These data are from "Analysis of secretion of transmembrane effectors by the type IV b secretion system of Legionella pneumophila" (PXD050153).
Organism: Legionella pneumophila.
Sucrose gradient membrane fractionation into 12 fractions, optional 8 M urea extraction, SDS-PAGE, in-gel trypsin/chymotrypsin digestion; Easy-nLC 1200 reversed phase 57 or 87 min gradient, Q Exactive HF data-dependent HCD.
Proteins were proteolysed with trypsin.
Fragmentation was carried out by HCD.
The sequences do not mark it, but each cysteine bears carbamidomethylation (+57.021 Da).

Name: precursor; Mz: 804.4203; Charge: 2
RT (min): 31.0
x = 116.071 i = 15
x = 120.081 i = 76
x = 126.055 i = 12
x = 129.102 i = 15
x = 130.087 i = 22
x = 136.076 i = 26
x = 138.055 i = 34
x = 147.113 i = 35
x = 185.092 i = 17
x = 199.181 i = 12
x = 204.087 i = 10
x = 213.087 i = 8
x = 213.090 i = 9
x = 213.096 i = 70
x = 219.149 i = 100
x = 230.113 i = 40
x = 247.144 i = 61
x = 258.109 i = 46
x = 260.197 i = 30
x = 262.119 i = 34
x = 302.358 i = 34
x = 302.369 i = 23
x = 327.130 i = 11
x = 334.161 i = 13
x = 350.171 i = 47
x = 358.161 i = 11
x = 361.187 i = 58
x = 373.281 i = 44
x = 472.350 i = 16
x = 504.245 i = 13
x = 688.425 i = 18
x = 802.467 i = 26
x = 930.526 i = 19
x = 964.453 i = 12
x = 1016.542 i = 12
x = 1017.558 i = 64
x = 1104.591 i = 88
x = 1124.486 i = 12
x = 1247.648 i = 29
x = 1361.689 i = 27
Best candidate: VFNE(me)SSQNTDVLIK [90%]
Molecular formula: C70H114N18O25
Monoisotopic mass: 1606.8203 Da
Error: +3.6 ppm
Matched intensity: 69%
Cleavages seen: 11 of 13
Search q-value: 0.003
Precursor neutral mass: 1606.826 Da
Peak assignments: 219.149 is a2, 1104.591 is y10, 120.081 is imm F, 1017.558 is y9, 247.144 is b2, 361.187 is b3, 258.109 is int NE(me), 373.281 is y3, 230.113 is int NE(me)-28, 147.113 is y1, 262.119 is int FN, 260.197 is y2, 1247.648 is y11, 1361.689 is y12, 802.467 is y7, 130.087 is y1-17, 930.526 is y8, 688.425 is y6, 472.350 is y4, 129.102 is y1-18, 504.245 is b4